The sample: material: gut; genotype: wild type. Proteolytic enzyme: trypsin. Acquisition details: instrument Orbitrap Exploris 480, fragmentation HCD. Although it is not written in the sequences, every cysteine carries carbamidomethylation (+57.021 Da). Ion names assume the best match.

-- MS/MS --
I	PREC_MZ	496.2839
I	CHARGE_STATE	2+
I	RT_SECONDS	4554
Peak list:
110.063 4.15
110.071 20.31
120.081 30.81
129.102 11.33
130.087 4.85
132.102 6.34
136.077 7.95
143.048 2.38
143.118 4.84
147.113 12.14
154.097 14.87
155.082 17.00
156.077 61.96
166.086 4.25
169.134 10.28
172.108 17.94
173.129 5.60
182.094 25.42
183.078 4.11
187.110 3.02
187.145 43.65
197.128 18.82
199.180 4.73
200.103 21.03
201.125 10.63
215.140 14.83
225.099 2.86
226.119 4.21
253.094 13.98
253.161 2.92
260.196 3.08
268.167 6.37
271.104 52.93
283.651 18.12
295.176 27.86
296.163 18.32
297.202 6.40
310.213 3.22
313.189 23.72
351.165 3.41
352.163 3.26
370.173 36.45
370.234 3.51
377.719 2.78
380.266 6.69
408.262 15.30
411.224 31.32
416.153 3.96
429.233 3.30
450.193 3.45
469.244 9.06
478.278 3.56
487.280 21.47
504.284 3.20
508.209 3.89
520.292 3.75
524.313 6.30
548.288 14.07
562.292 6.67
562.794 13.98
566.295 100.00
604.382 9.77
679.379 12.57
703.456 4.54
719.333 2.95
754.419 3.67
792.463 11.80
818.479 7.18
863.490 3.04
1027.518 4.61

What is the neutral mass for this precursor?
Applying (m/z − 1.00728) × 2 yields 990.553 Da.

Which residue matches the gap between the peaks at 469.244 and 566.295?
The residue mass of proline (P) is 97.053, which matches the gap of 97.051.

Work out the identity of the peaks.
566.295 -> y5+ | 156.077 -> y1+ | 271.104 -> y2+ | 370.173 -> y3+ | 411.224 -> int(PVVD) | 295.176 -> b3-H2O+ | 182.094 -> b2-H2O+ | 313.189 -> b3+ | 487.280 -> parent-H2O++ | 200.103 -> b2+ | 110.071 -> immonium H | 197.128 -> int(PV) | 296.163 -> b3-NH3+ | 283.651 -> y5++ | 172.108 -> a2+ | 408.262 -> b4-H2O+ | 548.288 -> y5-H2O+ | 253.094 -> y2-H2O+ | 679.379 -> y6+ | 792.463 -> y7+ | 169.134 -> int(PV-CO) | 604.382 -> b6-H2O+ | 469.244 -> y4+ | 818.479 -> b8-H2O+ | 703.456 -> b7-H2O+ | 226.119 -> y4-H2O++ | 183.078 -> b2-NH3+ | 352.163 -> y3-H2O+ | 310.213 -> int(LPV)

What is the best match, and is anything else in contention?
1. QALLPVVDH, 99%